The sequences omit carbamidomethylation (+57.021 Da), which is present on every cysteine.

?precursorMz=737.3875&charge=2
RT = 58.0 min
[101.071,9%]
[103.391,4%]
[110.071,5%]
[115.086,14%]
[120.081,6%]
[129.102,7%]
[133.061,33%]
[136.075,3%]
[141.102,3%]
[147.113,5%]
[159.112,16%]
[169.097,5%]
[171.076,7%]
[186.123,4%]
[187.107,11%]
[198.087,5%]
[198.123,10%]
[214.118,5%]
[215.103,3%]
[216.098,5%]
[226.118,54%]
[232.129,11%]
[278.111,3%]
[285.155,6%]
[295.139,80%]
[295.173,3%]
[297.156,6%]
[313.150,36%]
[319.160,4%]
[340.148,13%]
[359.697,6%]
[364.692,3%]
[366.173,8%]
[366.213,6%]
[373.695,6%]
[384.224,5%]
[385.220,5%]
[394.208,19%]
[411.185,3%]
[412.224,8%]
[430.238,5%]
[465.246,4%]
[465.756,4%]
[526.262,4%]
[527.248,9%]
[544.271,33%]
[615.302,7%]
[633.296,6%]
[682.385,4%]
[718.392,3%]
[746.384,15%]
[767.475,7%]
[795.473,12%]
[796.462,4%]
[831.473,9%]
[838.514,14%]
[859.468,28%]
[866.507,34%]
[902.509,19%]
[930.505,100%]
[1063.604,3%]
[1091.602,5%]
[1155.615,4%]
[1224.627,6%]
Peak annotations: y1 = 133.061 | y2 = 232.129 | y3 = 319.160 | y5 = 544.271 | y6 = 615.302 | b3 = 385.220 | b5 = 633.296 | b6 = 746.384 | b6(2+) = 373.695 | b7 = 859.468 | b7(2+) = 430.238 | b8 = 930.505 | b8(2+) = 465.756 | b10 = 1155.615 | y2-H2O = 214.118 | y2-NH3 = 215.103 | y5-H2O = 526.262 | y5-NH3 = 527.248 | b6-CH4SO = 682.385 | b6-H2O(2+) = 364.692 | b7-CH4SO = 795.473 | b8-CH4SO = 866.507 | b11-H2O = 1224.627 | a6 = 718.392 | a7 = 831.473 | a8 = 902.509 | internal-PQS-H2O = 295.139 | internal-APQ = 297.156 | internal-PQS = 313.150 | imm Q = 101.071
Candidate peptides:
1. RVEM(+15.99)TILAPQSVN [0.99]
PTMs: oxidation on M4; Error: -3.6 ppm; Share of listed intensity explained: 64%; Bonds covered: 8 of 12; Neutral mass: 1472.760 Da; Order not fixed by the main ion series: R1-E3, M4-T5, P9-Q10

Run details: Digestion: trypsin. The instrument in this experiment was Q Exactive; ions were fragmented by HCD.